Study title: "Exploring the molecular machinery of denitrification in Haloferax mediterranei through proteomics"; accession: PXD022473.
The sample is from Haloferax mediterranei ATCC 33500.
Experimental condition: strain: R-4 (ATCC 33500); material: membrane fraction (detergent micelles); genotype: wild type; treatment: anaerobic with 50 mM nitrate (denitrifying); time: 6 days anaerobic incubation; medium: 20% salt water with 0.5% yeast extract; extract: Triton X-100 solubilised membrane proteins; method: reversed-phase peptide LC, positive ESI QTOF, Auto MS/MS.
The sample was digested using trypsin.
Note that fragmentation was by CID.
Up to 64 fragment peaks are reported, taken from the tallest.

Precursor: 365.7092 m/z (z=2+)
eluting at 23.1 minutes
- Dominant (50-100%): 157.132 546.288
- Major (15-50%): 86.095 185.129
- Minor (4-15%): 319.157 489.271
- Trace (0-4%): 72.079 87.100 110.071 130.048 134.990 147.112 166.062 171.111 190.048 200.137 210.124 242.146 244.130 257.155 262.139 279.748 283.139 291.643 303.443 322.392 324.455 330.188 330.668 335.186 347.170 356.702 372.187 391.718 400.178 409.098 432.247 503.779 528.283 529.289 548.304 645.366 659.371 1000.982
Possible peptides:
1. ALGGLGDK [confident]
Theoretical neutral mass: 729.4021 Da
Error: +2.4 ppm
Explained intensity: 87%
Taxon: Haloferax mediterranei
Cleavage: one end was not made by the enzyme
Ion assignments: 147.112 = y1, 262.139 = y2, 319.157 = y3, 432.247 = y4, 489.271 = y5, 546.288 = y6, 659.371 = y7, 330.188 = y7²⁺, 185.129 = b2, 242.146 = b3, 244.130 = y2-H2O, 528.283 = y6-H2O, 157.132 = a2, 356.702 = parent-H2O²⁺, 171.111 = int(LG), 86.095 = imm. L/I, 87.100 = imm. L/I M+1